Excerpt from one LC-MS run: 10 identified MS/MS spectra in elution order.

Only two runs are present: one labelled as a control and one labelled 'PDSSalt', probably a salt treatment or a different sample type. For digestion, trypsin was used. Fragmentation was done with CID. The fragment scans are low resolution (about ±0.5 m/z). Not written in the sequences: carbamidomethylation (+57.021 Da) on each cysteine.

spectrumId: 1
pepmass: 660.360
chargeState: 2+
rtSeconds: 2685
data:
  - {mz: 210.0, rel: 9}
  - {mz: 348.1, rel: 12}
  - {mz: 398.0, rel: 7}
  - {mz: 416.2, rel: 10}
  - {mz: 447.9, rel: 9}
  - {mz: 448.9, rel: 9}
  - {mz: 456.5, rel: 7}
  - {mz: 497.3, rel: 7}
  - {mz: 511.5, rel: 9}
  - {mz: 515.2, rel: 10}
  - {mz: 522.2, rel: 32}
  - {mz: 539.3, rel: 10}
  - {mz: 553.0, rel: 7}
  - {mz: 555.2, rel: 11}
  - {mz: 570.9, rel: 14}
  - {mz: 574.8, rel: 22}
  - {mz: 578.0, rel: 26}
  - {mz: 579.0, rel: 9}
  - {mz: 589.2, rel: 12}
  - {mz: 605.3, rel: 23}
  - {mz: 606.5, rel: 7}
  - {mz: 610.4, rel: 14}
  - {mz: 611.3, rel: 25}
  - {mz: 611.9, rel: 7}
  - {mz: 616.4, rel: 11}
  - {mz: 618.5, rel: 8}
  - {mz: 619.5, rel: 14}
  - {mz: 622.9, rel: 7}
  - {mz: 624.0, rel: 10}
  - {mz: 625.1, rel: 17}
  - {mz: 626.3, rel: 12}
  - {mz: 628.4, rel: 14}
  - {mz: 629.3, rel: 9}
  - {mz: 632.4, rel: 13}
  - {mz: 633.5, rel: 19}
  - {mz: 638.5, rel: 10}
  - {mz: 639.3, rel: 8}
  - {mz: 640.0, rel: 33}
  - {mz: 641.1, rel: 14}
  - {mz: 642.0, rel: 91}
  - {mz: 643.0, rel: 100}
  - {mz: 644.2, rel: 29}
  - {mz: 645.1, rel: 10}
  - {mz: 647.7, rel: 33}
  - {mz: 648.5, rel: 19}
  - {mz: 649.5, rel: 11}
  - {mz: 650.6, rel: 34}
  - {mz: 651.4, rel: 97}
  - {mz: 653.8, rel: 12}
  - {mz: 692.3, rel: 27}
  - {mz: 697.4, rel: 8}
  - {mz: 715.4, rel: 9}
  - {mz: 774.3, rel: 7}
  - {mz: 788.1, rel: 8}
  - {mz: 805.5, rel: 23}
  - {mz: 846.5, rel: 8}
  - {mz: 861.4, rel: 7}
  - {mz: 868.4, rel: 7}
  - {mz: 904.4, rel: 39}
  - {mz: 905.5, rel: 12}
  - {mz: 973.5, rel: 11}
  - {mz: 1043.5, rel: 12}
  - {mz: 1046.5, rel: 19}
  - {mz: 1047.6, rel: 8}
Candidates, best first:
* SNTIVLSGLSGSGK	90%
Marked peaks:
prec-H2O++	651.4
y10	904.4
y8	692.3
b6-NH3	611.3
y9	805.5
y7	605.3
b6	628.4
b6-H2O	610.4
y10 isotope	905.5
y4	348.1
b5	515.2
b4	416.2
b7	715.4
b7-H2O	697.4
b5-H2O	497.3
b9-NH3	868.4
y7 isotope	606.5

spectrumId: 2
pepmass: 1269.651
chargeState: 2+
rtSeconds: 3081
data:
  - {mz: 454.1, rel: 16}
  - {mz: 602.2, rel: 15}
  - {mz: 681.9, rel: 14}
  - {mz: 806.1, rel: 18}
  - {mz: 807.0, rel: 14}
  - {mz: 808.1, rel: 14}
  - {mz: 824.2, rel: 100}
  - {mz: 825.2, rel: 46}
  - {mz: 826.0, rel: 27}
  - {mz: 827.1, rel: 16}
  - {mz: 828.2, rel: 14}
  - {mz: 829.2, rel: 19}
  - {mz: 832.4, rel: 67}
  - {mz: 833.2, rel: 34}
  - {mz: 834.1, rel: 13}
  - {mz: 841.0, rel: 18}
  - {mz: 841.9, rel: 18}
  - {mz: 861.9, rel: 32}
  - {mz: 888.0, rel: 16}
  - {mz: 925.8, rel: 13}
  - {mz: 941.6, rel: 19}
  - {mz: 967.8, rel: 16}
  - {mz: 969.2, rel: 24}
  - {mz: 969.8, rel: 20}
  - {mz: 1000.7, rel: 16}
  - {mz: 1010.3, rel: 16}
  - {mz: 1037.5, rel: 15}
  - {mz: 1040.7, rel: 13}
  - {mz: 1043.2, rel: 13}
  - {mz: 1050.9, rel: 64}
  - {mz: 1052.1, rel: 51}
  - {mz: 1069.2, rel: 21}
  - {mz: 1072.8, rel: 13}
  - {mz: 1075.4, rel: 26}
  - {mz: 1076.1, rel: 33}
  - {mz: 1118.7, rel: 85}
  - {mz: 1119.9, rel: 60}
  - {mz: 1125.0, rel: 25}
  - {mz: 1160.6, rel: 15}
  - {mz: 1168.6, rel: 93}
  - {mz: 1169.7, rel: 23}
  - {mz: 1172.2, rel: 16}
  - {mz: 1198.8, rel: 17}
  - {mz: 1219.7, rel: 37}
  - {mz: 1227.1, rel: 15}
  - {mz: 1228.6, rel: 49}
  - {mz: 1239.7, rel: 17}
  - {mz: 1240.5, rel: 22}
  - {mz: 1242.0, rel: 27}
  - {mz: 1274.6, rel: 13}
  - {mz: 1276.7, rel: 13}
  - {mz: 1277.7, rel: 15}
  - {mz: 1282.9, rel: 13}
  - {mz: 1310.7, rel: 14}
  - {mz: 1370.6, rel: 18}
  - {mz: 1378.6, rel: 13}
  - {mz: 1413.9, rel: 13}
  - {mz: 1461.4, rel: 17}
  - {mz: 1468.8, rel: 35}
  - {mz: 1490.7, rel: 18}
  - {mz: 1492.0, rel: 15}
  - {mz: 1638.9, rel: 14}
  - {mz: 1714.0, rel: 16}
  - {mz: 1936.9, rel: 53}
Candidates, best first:
* FAAVPSGGGGVAVSAAAPAAGGAAAPAAESK	90%
Marked peaks:
y14	1168.6
b25	1936.9
b15	1228.6
y18	1468.8
y28++	1125.0
y14 isotope	1169.7
b17	1370.6
y15	1239.7
y12	1000.7
y29++	1160.6
y6	602.2
y16	1310.7
y20	1638.9

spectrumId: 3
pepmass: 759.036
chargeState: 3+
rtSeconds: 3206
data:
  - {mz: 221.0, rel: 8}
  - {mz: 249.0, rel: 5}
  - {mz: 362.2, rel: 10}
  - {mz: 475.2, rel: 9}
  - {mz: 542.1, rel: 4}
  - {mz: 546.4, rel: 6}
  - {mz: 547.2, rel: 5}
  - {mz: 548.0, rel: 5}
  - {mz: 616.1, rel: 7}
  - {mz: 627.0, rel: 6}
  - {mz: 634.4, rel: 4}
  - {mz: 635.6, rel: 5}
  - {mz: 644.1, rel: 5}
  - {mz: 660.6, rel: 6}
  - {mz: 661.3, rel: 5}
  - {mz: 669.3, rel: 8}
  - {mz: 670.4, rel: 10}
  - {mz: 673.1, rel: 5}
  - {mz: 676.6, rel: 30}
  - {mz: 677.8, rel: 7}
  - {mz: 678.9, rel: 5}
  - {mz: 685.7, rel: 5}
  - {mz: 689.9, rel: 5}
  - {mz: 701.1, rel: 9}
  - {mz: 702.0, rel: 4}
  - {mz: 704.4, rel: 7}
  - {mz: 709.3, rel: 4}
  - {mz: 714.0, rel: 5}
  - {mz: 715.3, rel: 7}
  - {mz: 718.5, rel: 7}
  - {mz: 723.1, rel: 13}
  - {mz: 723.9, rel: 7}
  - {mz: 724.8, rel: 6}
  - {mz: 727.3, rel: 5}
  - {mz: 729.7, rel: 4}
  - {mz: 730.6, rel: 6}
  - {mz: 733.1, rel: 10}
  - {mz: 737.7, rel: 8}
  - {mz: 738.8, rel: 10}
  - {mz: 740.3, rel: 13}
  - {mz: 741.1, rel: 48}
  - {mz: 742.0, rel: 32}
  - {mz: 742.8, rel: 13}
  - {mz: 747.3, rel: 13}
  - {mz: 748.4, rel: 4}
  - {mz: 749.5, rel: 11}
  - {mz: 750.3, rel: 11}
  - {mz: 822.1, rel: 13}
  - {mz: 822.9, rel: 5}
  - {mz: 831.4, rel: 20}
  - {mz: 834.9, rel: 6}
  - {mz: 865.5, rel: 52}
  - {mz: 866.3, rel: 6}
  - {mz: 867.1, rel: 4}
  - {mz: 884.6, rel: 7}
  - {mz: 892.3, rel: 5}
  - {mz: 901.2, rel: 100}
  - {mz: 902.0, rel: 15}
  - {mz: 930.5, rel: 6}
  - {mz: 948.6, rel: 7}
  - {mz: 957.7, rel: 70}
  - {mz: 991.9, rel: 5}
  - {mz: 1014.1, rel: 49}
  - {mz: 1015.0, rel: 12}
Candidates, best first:
* TFLIASNCHPQTIDICQTR	99%
Marked peaks:
y15++	901.2
y16++	957.7
y14++	865.5
y17++	1014.1
y17+++	676.6
y13++	822.1
b7	747.3
b3	362.2
b4	475.2
a2	221.0
b2	249.0
b12++	685.7
b7 isotope	748.4

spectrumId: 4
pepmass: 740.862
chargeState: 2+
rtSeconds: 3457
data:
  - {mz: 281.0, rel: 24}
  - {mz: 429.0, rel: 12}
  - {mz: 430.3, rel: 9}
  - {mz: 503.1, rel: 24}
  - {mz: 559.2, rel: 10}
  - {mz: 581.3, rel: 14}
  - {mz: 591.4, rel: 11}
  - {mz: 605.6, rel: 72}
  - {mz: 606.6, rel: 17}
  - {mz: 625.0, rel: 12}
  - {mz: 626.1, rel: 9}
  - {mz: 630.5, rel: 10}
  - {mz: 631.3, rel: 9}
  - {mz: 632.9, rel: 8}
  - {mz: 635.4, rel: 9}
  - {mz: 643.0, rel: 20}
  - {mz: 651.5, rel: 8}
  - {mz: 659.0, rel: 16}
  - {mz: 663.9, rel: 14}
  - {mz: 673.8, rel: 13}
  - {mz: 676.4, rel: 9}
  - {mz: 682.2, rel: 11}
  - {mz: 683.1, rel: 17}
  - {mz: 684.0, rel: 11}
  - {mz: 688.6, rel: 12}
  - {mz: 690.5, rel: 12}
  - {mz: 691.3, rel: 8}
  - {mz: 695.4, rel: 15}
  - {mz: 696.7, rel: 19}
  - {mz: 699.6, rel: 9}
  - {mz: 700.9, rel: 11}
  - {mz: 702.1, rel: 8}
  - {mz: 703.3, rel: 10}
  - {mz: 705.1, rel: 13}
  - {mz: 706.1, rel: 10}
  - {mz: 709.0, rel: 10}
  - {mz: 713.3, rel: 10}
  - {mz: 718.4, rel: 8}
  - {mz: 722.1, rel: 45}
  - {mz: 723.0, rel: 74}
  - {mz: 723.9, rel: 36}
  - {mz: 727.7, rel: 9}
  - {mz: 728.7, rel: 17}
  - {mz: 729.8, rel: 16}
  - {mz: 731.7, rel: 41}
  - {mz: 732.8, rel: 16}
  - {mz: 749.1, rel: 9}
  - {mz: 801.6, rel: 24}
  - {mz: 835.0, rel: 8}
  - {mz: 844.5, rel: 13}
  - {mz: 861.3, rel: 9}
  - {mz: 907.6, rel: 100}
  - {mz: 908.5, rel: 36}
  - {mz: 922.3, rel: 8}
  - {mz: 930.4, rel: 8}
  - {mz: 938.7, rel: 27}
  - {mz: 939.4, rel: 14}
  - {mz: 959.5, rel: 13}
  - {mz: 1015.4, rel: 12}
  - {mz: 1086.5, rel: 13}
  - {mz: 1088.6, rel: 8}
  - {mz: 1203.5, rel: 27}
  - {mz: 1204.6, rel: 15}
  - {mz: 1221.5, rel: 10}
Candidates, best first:
* NYDEDTLAEGIIK	85%
* other	15%
Marked peaks:
prec-H2O++	731.7
y11 or b11-H2O	1203.5
y9	959.5
y8	844.5
y5	559.2
y6	630.5
b11	1221.5
y4	430.3
y10	1088.6
b8	922.3

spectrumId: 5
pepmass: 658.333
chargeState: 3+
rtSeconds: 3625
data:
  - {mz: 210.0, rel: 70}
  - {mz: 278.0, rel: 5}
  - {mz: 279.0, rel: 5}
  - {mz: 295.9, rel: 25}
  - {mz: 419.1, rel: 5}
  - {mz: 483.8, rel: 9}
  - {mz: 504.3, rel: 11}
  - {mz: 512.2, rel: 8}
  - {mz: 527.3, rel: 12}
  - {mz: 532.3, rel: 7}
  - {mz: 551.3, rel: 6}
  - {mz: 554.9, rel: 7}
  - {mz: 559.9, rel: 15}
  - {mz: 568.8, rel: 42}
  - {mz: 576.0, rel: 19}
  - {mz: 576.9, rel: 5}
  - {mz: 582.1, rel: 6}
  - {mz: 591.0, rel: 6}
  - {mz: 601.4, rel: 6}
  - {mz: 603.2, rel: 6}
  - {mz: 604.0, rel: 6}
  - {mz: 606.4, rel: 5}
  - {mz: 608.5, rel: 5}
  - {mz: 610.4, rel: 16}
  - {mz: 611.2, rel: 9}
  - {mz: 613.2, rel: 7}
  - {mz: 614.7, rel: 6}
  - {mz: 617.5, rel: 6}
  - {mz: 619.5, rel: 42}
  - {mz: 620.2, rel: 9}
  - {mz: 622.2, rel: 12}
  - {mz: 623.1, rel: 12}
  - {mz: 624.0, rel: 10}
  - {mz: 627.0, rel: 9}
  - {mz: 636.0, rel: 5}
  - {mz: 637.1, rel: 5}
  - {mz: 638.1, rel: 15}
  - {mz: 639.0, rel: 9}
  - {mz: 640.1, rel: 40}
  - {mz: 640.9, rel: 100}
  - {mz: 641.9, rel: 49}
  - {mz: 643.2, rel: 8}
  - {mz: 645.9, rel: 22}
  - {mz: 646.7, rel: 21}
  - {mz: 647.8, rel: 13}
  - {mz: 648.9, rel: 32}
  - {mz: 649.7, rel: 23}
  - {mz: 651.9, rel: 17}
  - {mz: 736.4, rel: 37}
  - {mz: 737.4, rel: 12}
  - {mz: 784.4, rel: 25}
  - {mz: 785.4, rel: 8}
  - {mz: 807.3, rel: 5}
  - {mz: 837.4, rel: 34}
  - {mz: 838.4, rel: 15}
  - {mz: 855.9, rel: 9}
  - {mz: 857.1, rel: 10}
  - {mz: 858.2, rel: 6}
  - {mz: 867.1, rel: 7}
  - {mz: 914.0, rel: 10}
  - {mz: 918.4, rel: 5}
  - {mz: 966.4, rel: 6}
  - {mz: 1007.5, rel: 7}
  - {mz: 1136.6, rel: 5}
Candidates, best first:
* VHADDLSVEGITPSEYLK	90%
Marked peaks:
b12++	619.5
y10++ or b11++	568.8
y6	736.4
y7 or b8	837.4
b12-H2O++	610.4
b11-H2O++ or y10-H2O++	559.9
y6 isotope	737.4
y9++	504.3
b17++	914.0
b9++	483.8
b10++	512.2
y9	1007.5
b9	966.4

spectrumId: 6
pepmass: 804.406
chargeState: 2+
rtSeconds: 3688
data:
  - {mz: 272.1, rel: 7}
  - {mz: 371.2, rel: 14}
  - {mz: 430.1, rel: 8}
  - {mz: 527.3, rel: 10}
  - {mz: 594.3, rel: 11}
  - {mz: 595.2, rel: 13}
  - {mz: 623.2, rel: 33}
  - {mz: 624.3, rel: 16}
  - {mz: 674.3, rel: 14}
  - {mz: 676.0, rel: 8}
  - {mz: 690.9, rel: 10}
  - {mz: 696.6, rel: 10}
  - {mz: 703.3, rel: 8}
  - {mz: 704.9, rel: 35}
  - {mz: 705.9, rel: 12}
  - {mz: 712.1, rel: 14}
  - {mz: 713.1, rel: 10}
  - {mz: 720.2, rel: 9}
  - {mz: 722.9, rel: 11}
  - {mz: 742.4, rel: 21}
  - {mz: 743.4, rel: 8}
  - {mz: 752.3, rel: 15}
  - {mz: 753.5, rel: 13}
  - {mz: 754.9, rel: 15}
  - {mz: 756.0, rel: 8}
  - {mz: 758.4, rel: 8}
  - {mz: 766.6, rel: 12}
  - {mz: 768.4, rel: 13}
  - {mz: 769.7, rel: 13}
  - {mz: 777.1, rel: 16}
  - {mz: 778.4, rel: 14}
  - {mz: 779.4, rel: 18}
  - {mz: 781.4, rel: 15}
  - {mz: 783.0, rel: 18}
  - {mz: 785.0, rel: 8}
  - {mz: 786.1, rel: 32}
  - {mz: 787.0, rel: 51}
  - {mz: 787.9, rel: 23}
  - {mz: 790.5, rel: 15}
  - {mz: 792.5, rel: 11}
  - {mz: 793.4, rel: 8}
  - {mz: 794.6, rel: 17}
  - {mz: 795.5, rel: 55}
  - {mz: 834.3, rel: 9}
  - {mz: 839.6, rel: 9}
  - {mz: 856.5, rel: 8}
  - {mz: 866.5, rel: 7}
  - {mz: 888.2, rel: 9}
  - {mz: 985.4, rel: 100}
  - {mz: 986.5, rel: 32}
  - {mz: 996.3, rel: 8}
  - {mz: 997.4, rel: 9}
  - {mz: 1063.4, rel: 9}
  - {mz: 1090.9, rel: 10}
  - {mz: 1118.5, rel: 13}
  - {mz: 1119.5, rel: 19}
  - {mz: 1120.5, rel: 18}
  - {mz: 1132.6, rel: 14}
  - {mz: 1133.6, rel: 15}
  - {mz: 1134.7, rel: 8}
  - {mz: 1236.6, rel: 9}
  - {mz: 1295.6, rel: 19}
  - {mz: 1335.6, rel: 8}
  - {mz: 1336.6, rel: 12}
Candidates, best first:
* ALQYFPTIEDPSAR	99%
Marked peaks:
y9	985.4
prec-H2O++	795.5
b5	623.2
y9 isotope	986.5
y11	1295.6
b5 isotope	624.3
y10	1132.6
y6	674.3
a5	595.2
b9	1063.4
b6-NH3	703.3
y4	430.1

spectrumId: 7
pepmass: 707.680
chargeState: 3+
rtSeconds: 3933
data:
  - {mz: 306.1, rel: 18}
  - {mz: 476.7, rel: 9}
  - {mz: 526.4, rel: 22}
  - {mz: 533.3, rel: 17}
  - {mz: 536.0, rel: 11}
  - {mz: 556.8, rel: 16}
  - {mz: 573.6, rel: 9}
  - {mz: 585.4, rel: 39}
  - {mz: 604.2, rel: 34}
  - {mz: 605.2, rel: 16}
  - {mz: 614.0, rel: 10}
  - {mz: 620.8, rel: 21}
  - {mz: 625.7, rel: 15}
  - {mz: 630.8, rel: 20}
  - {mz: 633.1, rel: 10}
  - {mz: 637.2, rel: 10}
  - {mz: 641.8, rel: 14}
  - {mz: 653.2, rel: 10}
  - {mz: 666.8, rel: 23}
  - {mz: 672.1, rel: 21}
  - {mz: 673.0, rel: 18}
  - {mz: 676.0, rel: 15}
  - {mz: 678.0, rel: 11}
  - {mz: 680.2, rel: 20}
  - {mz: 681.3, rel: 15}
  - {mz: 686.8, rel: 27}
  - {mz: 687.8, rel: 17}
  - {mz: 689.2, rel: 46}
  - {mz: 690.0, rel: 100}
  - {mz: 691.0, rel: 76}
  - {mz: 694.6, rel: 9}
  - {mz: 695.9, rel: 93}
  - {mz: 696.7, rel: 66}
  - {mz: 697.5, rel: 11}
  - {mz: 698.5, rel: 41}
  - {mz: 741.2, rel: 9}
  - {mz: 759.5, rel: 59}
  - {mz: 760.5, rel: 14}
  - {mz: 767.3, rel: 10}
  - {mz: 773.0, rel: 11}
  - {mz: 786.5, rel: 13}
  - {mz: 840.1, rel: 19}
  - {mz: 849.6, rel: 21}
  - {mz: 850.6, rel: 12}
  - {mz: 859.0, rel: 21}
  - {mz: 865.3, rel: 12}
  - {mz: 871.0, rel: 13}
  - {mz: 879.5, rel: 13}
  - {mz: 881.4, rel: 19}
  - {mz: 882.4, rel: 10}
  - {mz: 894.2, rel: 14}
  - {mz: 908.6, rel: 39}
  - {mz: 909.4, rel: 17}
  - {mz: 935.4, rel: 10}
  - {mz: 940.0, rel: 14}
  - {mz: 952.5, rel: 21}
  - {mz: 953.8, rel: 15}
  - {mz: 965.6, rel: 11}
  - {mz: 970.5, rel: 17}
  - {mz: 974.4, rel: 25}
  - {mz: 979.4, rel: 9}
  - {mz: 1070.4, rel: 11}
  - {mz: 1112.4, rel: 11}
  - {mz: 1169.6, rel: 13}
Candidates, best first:
* ITIDPDDQTAVANYAQVMR	90%
Marked peaks:
b14++	759.5
b17++	908.6
b11++	585.4
y5	604.2
y9++	526.4
b16++	859.0
b12++	620.8
y8	952.5
y15++	840.1
y7	881.4
y2	306.1
y4	533.3
y5 isotope	605.2
b11	1169.6
b10	1070.4
b10++	536.0
b13++	678.0
y6	767.3
y7 isotope	882.4
y8-NH3	935.4

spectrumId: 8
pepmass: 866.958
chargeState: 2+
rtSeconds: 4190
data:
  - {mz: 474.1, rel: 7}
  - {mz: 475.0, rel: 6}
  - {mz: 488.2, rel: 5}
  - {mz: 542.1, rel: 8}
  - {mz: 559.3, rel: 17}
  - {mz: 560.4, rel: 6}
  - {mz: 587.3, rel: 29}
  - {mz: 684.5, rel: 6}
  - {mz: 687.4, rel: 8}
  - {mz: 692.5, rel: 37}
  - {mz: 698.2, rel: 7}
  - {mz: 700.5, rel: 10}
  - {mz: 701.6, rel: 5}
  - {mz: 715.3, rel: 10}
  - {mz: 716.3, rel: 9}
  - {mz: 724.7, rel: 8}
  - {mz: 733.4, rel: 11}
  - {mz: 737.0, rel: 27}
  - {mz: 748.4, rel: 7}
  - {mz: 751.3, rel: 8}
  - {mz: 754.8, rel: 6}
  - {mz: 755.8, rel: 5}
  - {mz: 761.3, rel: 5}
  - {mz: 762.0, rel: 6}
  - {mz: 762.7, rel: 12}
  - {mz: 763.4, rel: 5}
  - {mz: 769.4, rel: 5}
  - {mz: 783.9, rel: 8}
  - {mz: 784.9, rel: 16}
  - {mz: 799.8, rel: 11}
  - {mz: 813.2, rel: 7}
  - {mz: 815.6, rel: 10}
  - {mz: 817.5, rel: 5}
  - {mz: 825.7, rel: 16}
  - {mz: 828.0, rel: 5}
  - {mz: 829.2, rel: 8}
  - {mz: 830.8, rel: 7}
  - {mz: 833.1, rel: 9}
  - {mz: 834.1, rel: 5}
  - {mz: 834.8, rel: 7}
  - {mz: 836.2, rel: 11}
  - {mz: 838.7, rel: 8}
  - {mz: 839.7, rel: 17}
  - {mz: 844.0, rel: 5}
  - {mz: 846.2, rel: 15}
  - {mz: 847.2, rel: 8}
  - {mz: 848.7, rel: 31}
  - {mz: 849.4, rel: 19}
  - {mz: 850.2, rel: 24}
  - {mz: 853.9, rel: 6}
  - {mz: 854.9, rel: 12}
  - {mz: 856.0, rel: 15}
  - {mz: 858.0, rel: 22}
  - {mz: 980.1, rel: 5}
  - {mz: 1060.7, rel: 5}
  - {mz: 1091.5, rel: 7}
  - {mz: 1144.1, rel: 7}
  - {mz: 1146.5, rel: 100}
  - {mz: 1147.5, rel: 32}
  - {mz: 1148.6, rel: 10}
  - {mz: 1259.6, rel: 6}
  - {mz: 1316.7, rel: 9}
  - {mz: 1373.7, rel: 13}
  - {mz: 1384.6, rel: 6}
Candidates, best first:
* IFVGGLPSTLTEDDLR	90%
Marked peaks:
y10	1146.5
y10 isotope	1147.5
b6	587.3
y14++	737.0
prec-H2O++	858.0
a6	559.3
y13	1373.7
y12	1316.7
y13++	687.4
b5	474.1
y6	748.4
y11	1259.6
b7	684.5

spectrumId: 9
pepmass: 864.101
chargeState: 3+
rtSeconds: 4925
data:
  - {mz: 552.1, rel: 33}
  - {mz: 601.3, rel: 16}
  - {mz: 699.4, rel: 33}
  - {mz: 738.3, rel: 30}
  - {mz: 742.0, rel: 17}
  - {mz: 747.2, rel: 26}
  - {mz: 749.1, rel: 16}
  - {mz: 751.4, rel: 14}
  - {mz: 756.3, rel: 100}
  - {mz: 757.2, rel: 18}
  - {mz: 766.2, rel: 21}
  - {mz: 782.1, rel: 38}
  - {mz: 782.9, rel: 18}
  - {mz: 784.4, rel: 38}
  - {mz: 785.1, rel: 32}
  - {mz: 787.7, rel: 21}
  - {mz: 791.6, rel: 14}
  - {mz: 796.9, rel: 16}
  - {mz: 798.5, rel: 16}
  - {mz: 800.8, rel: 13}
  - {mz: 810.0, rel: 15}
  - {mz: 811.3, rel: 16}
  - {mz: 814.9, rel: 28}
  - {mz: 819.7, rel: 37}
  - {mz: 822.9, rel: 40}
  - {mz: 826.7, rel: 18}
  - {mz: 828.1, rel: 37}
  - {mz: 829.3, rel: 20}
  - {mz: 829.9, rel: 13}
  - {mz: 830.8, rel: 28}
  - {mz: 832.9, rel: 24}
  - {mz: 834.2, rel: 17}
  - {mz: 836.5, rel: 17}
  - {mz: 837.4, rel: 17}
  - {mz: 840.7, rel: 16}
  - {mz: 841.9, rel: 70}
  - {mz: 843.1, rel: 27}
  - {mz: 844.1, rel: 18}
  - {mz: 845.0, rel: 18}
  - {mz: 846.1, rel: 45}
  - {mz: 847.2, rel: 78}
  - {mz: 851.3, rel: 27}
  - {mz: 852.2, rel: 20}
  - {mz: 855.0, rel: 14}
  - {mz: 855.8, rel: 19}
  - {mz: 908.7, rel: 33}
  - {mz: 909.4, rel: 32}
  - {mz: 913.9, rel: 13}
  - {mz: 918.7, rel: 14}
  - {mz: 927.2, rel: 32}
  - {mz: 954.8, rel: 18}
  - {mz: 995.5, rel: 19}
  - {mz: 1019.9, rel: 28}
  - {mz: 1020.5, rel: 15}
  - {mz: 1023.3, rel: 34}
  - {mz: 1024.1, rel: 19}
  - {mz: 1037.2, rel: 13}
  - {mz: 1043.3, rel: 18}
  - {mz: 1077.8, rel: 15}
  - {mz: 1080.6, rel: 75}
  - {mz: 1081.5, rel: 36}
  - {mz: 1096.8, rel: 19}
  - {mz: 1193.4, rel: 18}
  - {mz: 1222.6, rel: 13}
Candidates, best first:
* FRPSIPLSQEELLGDGIWDFDR	99%
Marked peaks:
b13++	756.3
y14++	847.2
y9	1080.6
b15++	841.9
b14++	784.4
y9 isotope	1081.5
y8	1023.3
y4	552.1
b12++	699.4
y7	908.7
b17++	927.2
y5	738.3
y6	851.3
y17++	995.5
y10	1193.4
b5	601.3
b7	811.3
b19++	1077.8

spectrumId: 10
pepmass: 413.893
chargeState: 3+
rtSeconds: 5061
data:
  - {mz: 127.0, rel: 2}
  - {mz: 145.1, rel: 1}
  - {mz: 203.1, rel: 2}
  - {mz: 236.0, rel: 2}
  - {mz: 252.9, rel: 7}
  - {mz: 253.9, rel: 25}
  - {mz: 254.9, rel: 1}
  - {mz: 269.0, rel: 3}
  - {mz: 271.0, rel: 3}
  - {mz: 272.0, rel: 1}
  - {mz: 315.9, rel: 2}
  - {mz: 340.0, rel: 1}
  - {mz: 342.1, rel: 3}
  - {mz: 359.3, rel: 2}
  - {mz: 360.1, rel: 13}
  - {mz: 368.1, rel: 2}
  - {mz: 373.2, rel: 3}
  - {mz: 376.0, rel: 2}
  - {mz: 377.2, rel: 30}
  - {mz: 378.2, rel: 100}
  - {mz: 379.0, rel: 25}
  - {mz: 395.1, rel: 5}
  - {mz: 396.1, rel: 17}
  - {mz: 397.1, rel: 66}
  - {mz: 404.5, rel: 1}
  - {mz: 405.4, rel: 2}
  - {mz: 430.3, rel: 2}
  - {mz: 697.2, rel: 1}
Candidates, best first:
* SYLSDMLALVK	90%
Marked peaks:
b7-H2O++	397.1
y7++	395.1
y3-NH3	342.1
y3	359.3
y4	430.3